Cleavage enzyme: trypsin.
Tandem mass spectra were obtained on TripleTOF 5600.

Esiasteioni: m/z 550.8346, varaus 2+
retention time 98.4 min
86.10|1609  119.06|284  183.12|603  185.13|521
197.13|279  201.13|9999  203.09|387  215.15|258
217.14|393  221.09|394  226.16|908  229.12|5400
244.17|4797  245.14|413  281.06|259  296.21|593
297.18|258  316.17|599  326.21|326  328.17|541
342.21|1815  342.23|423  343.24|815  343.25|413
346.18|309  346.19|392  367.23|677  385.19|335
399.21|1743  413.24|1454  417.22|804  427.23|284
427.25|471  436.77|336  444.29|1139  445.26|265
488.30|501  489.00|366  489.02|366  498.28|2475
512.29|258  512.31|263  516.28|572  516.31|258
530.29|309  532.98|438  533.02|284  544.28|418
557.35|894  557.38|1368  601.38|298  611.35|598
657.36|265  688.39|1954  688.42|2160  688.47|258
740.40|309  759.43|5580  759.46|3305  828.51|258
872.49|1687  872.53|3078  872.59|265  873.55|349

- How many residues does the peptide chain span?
  Length: 10 residues.

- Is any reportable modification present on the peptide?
  No reportable modification.

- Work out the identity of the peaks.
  {"y2 +PK": 244.17, "y3 +V": 343.24, "y4 +T": 444.29, "y5 +I": 557.35, "y6 +M": 688.42, "y7 +A": 759.43, "y8 +L": 872.53, "y8^2+": 436.77, "b2 +DL": 229.12, "b3 +L": 342.21, "b4 +A": 413.24, "b5 +M": 544.28, "b6 +I": 657.36, "y2-H2O": 226.16, "y3-NH3": 326.21, "y4-NH3": 427.25, "b7-H2O": 740.40, "a2": 201.13, "int. LA": 185.13, "int. AM": 203.09, "int. MI-CO": 217.14, "int. MI": 245.14, "int. LAM": 316.17, "int. AMIT": 417.22}

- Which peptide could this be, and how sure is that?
  DLLAMITVPK
Match probability: 0.99
Close rivals: none found

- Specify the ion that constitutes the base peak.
  The ion a2 accounts for m/z 201.13: the first 2 residues (DL), charge 1+, minus CO.